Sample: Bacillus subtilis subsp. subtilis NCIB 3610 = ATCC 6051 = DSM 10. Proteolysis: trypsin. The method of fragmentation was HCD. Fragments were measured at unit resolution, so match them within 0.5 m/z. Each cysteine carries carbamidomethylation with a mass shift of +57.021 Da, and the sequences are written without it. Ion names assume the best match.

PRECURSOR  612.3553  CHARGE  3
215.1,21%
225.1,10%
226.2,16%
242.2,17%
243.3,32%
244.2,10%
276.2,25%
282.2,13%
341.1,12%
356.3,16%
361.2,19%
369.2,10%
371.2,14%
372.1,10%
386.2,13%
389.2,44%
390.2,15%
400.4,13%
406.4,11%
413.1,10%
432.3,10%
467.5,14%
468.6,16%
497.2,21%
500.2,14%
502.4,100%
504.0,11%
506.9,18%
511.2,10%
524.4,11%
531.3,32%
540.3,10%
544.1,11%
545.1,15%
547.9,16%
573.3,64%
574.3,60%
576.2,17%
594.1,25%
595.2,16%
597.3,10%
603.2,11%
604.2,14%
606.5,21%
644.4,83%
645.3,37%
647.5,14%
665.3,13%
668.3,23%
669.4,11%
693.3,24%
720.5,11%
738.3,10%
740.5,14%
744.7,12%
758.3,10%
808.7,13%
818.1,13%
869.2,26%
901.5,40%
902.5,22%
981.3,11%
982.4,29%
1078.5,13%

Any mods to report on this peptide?
Yes; oxidation on M5.

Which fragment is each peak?
276.2 -> y2 +TR, 389.2 -> y3 +L, 573.3 -> y5 +AL, 644.4 -> y6 +A, 901.5 -> y9 +SGL, 693.3 -> b6, 511.2 -> b9^2 +LQS, 1078.5 -> b10 +G, 371.2 -> y3-H2O, 282.2 -> b3-H2O, 576.2 -> b5-H2O, 665.3 -> a6, 502.4 -> y4 or b9-H2O^2, 606.5 -> precursor-H2O^3, 390.2 -> y3+i, 645.3 -> y6+i, 902.5 -> y9+i

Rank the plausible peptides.
VSLFM[+15.9949]VLQSGLAALLTR
Estimated confidence: very high

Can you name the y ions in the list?
y2, y3, y5, y6 and y9.

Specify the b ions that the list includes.
b6, b9 and b10.

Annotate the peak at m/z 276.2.
The peak at m/z 276.2 is y2: the last 2 residues (TR), charge 1+.

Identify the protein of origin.
Dimodular nonribosomal peptide synthase (dhbF, P45745), residues 1295 to 1311.